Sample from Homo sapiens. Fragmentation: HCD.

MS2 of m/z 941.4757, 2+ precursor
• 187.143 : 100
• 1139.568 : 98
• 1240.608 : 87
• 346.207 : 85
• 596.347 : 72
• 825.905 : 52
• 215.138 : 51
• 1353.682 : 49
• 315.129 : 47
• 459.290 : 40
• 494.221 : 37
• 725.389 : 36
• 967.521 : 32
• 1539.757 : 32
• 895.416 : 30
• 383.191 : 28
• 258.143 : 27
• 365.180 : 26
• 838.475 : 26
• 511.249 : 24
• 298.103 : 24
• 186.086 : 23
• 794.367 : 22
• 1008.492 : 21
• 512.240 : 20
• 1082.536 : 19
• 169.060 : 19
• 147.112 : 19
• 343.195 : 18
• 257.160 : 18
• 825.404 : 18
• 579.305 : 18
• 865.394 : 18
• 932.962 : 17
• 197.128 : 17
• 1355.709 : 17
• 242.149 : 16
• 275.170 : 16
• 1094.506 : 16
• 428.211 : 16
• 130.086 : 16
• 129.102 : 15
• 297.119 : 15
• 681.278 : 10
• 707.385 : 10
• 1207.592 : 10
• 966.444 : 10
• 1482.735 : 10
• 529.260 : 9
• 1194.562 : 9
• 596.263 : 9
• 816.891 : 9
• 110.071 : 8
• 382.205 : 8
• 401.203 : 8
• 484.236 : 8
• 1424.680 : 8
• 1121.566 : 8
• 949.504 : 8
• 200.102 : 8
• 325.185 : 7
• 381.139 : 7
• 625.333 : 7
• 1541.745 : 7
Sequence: TLQGELTGDELEHIAQK, 0.99
Calculated monoisotopic mass: 1880.9480 Da
Precursor mass error: -5.9 ppm
Backbone bonds with an ion: 15 of 16
Protein's organism: Homo sapiens
Precursor neutral mass: 1880.937 Da
Annotation: 147.112 -> y1; 275.170 -> y2; 346.207 -> y3; 459.290 -> y4; 596.347 -> y5; 725.389 -> y6; 838.475 -> y7; 967.521 -> y8; 1082.536 -> y9; 1139.568 -> y10; 1240.608 -> y11; 1353.682 -> y12; 1482.735 -> y13; 1539.757 -> y14; 215.138 -> b2; 343.195 -> b3; 529.260 -> b5; 129.102 -> y1-18; 130.086 -> y1-17; 257.160 -> y2-18; 258.143 -> y2-17; 707.385 -> y6-18; 949.504 -> y8-18; 825.404 -> y15-18^2+; 825.905 -> y15-17^2+; 197.128 -> b2-18; 325.185 -> b3-18; 382.205 -> b4-18; 383.191 -> b4-17; 511.249 -> b5-18; 187.143 -> a2; 932.962 -> precursor-17^2+; 186.086 -> int QG; 200.102 -> int AQ; 242.149 -> int LQ; 297.119 -> int QGE-18; 315.129 -> int QGE; 401.203 -> int GELT; 428.211 -> int LQGE; 110.071 -> immonium H